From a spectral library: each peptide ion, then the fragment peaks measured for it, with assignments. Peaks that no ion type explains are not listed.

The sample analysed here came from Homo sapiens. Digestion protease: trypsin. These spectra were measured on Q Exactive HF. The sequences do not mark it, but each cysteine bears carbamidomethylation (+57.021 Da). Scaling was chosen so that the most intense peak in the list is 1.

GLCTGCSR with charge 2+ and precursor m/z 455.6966
143.118 / 1.000 a2+
740.283 / 0.821 y6+
580.249 / 0.732 y5+
133.043 / 0.654 Imm-C(cam)
479.201 / 0.577 y4+
175.119 / 0.126 y1+
171.113 / 0.092 b2+
422.181 / 0.083 y3+
218.059 / 0.072 internal-GC
Posterior probability: 99%

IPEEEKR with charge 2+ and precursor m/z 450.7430
175.119 / 1.000 y1+
303.214 / 0.615 y2+
441.739 / 0.445 prec-H2O++
561.302 / 0.400 y4+
432.255 / 0.243 y3+
102.055 / 0.083 Imm-E
543.290 / 0.076 y4-H2O+
340.187 / 0.073 b3+
Posterior probability: 90%

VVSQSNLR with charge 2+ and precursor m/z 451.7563
704.369 / 1.000 y6+
171.149 / 0.708 a2+
175.119 / 0.198 y1+
489.275 / 0.161 y4+
803.436 / 0.120 y7+
199.144 / 0.117 b2+
617.341 / 0.101 y5+
216.098 / 0.060 internal-SQ
686.356 / 0.031 y6-H2O+
271.175 / 0.029 y2-NH3+
687.343 / 0.027 y6-NH3+
600.311 / 0.025 y5-NH3+
288.204 / 0.019 y2+
158.093 / 0.018 y1-NH3+
101.072 / 0.014 Imm-Q
112.088 / 0.013 Imm-R-NH3
Posterior probability: 99%

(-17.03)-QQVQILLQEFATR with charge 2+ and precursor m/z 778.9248
977.536 / 1.000 y8+
864.455 / 0.735 y7+
467.224 / 0.696 b4+
228.133 / 0.694 internal-QV
339.166 / 0.679 b3+
580.307 / 0.314 b5+
751.380 / 0.307 y6+
175.118 / 0.206 y1+
347.206 / 0.184 y3+
494.271 / 0.183 y4+
Posterior probability: 99%